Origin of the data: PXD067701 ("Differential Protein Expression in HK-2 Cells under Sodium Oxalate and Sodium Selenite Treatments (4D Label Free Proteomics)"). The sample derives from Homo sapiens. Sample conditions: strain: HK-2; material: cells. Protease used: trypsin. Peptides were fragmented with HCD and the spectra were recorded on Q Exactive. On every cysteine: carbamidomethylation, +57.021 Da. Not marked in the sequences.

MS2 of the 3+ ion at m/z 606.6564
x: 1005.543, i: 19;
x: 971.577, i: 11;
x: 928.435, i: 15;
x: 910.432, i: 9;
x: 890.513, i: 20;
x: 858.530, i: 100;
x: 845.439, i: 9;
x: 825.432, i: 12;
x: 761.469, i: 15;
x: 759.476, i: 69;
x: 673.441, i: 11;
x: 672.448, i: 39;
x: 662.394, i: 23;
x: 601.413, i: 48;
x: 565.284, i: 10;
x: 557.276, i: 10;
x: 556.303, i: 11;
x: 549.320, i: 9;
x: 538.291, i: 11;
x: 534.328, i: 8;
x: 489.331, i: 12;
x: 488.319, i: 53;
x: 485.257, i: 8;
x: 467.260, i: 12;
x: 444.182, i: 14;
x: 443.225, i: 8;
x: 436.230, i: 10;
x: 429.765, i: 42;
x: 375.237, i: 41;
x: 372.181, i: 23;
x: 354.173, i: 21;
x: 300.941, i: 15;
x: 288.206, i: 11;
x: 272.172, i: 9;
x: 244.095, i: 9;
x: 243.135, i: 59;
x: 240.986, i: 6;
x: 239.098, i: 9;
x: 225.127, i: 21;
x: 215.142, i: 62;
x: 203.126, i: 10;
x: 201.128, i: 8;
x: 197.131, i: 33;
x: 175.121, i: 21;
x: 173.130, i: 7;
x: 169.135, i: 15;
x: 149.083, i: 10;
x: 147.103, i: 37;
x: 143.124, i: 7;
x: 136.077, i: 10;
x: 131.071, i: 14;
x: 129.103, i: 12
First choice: EIEIAEQDMSALISLR
Posterior probability: 0.99
Modifications: none
Calculated mass: 1816.9241 Da
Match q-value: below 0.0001
Measured neutral mass: 1816.947 Da
Residues the ladder does not order: E1-I2, E6-Q7
Peak annotations:
* 175.121 = y1
* 288.206 = y2
* 375.237 = y3
* 488.319 = y4
* 601.413 = y5
* 672.448 = y6
* 759.476 = y7
* 890.513 = y8
* 1005.543 = y9
* 243.135 = b2
* 372.181 = b3
* 485.257 = b4
* 556.303 = b5
* 928.435 = b8
* 225.127 = b2-H2O
* 354.173 = b3-H2O
* 467.260 = b4-H2O
* 538.291 = b5-H2O
* 910.432 = b8-H2O
* 215.142 = a2
* 244.095 = int QD